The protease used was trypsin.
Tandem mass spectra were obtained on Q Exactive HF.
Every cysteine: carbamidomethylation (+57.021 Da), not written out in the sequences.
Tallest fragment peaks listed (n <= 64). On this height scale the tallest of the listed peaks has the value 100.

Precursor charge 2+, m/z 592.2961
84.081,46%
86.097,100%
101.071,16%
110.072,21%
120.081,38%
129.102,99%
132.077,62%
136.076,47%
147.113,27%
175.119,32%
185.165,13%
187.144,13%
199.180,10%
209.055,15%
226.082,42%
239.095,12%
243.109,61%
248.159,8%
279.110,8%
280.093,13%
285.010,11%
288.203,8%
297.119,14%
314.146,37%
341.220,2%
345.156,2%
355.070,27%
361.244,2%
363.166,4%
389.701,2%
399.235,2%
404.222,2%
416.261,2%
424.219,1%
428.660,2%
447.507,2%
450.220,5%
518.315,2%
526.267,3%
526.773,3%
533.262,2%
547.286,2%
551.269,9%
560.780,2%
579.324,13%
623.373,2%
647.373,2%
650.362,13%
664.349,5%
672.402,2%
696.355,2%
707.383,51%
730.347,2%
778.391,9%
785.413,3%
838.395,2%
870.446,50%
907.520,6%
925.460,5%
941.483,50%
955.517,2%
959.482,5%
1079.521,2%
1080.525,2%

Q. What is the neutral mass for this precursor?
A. 1182.578 Da; that is (m/z − 1.00728) times 2.

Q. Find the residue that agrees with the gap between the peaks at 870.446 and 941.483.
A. The distance between the peaks is 71.037, which fits the residue mass of alanine (A), 71.037.

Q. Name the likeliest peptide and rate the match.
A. NQAYGAYQLR
Confidence: 99%

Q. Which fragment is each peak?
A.
ion	m/z
imm(L/I)	86.097
imm(Q)	101.071
imm(Y)	136.076
y1	175.119
b2-NH3	226.082
b2	243.109
y2	288.203
b3-NH3	297.119
b3	314.146
QAY internal	363.166
y3-NH3	399.235
y3	416.261
y4	579.324
y5	650.362
y6	707.383
y7	870.446
y8	941.483

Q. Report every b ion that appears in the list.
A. b2 and b3.

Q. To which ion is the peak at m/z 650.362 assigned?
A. You are looking at y5 at m/z 650.362, which corresponds to the last 5 residues (AYQLR), charge 1+.

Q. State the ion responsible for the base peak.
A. The signal at m/z 86.097 is annotated imm(L/I): the immonium ion of leucine or isoleucine.